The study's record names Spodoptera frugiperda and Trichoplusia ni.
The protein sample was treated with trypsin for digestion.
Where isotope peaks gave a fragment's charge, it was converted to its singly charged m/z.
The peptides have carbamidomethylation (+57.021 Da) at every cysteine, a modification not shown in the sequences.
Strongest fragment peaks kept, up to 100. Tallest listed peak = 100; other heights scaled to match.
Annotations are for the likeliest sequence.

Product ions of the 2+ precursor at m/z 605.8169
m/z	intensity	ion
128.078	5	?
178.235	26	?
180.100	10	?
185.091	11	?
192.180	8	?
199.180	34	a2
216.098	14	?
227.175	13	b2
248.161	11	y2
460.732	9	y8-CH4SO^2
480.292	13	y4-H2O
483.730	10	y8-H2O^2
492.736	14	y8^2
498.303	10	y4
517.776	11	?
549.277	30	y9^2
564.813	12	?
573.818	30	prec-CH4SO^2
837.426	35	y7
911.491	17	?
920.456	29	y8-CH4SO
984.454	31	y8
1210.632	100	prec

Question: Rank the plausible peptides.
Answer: ILM[Oxidation]SHDIHTK
Assignment confidence: 99%
Lower-ranked matches: none close